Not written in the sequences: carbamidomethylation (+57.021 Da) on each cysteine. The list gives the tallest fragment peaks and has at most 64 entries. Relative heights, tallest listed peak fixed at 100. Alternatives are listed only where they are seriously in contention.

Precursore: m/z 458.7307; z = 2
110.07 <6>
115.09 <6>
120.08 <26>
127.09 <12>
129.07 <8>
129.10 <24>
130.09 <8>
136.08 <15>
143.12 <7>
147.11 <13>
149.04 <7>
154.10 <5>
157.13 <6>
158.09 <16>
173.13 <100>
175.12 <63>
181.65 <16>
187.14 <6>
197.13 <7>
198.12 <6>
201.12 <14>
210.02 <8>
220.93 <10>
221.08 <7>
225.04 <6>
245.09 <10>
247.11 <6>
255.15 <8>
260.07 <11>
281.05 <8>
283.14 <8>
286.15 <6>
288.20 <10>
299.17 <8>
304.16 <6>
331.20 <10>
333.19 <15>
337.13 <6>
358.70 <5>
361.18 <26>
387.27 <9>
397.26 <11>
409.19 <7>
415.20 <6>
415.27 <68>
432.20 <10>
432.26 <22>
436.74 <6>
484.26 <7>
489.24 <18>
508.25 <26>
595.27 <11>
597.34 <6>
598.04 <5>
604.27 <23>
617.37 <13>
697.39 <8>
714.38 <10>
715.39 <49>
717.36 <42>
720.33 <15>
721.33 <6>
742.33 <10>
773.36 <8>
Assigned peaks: 175.12 (y1+) | 120.08 (F immonium) | 508.25 (y4+) | 361.18 (y3+) | 158.09 (y1-NH3+) | 720.33 (y6+) | 742.33 (b7+) | 409.19 (y7++) | 197.13 (b2+) | 304.16 (y2+) | 286.15 (y2-H2O+)
Candidates:
1) VPPDFGER | very strong, 99%
PTMs: none
Formula: C41H61N11O13
Source protein: Probable integral membrane protein (Rv1678, O53925)
Position in protein: 45-52
Neutral mass: 915.447 Da

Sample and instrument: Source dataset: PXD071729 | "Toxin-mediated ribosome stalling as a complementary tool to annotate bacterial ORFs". Sample organism: Mycobacterium tuberculosis H37Rv. Cleavage enzyme: trypsin. The experiment used Orbitrap Eclipse as its mass spectrometer.